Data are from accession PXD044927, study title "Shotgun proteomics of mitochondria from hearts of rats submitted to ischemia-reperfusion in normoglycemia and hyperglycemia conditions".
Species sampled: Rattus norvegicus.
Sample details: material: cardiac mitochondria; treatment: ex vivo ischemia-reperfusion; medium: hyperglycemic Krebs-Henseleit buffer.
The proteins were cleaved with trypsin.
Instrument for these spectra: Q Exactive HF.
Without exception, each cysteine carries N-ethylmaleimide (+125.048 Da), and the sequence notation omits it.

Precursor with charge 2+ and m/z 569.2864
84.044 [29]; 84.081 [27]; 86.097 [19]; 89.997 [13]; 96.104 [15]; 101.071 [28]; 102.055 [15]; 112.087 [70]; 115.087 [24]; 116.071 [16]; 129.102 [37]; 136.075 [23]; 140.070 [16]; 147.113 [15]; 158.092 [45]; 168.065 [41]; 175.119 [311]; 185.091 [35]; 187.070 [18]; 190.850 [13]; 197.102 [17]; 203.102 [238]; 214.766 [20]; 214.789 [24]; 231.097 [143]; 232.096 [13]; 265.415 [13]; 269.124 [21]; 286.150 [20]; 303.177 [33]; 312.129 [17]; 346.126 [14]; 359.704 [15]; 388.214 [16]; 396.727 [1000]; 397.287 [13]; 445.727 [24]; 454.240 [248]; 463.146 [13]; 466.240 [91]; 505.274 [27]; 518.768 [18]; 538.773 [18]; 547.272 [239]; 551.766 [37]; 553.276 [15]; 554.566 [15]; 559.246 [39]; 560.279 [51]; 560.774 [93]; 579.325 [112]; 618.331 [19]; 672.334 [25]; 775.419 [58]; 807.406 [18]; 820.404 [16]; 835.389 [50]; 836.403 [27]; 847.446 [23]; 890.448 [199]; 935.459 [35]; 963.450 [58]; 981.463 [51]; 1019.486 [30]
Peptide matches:
1. TEDGRIYQR (99%)
Mods: none
Mass error: +0.7 ppm
Matched intensity: 77%
Bond coverage: 6 of 8
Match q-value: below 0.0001
Fragment matches:
  175.119 y1 +R
  303.177 y2 +Q
  466.240 y3 +Y
  579.325 y4 +I
  396.727 y6++ +GR
  454.240 y7++ +D
  231.097 b2 +TE
  346.126 b3 +D
  559.246 b5 +GR
  672.334 b6 +I
  835.389 b7 +Y
  963.450 b8 +Q
  158.092 y1-NH3
  286.150 y2-NH3
  359.704 y5-NH3++
  775.419 y6-NH3
  388.214 y6-NH3++
  890.448 y7-NH3
  445.727 y7-NH3++
  1019.486 y8-NH3
  203.102 a2
  935.459 a8
  560.279 parent-H2O++
  560.774 parent-NH3++
  84.044 immonium E-H2O
  86.097 immonium L/I
  101.071 immonium Q
  102.055 immonium E
  112.087 immonium R-NH3
  136.075 immonium Y